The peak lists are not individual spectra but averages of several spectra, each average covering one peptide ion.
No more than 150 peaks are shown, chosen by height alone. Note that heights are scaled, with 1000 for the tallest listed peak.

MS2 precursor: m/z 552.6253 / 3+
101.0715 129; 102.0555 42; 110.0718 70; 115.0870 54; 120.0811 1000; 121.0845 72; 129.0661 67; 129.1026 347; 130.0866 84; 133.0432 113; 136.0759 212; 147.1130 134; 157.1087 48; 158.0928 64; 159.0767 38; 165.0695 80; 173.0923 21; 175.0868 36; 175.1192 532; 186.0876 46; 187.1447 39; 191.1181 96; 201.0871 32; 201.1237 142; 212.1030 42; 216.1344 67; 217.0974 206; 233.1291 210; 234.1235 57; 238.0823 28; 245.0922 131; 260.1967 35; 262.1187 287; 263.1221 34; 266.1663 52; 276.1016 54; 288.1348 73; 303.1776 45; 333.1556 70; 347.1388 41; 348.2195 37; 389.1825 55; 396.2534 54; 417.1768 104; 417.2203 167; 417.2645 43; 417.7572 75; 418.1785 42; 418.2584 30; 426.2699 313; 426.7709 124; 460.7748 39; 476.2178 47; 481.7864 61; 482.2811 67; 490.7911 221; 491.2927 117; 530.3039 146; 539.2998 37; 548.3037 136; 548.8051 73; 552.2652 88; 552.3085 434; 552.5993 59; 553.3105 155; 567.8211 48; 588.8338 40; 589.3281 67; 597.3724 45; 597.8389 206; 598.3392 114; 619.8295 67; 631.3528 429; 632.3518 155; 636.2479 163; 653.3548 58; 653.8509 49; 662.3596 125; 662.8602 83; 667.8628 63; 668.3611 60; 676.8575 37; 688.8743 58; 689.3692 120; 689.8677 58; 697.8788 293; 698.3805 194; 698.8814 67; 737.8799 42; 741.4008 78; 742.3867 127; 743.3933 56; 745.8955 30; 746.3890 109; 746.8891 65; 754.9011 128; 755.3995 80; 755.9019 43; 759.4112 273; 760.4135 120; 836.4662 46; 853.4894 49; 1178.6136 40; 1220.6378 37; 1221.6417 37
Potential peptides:
1) FNAEVDEPRPGLRR | high, 99%
Chemical formula: C71H114N24O22; Source protein: 3-mercaptopyruvate sulfurtransferase (sseA, P31142); Residues: 180-193; Order taken from the database: P8-R13
Ion assignments: 120.08 (Imm-F), 175.12 (y1+), 426.27 (y7++), 697.88 (y12++), 262.12 (b2+), 490.79 (y8++), 597.84 (y10++), 698.38 (y12++ 13C), 548.30 (y9++), 245.09 (b2-NH3+), 754.90 (y13++), 662.36 (y11++), 426.77 (y7++ 13C), 689.37 (y12-NH3++), 491.29 (y8++ 13C), 598.34 (y10++ 13C), 746.39 (y13-NH3++), 662.86 (y11++ 13C), 755.40 (y13++ 13C), 417.76 (y7-NH3++), 548.81 (y9++ 13C), 121.08 (Imm-F 13C), 333.16 (b3+), 482.28 (y8-NH3++), 589.33 (y10-NH3++), 698.88 (y12++ 13C2), 746.89 (y13-NH3++ 13C), 158.09 (y1-NH3+), 481.79 (y8-H2O++), 653.35 (y11-H2O++), 689.87 (y12-NH3++ 13C), 688.87 (y12-H2O++), 234.12 (a2+), 653.85 (y11-H2O++ 13C), 157.11 (y1-H2O+), 186.09 (int. NA), 755.90 (y13++ 13C2), 102.06 (Imm-E), 588.83 (y10-H2O++), 539.30 (y9-H2O++), 263.12 (b2+ 13C), 201.09 (int. AE), 745.90 (y13-H2O++), 418.26 (y7-NH3++ 13C), 173.09 (int. AE-CO)

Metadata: The sample comes from Escherichia coli. Fragmentation method: HCD.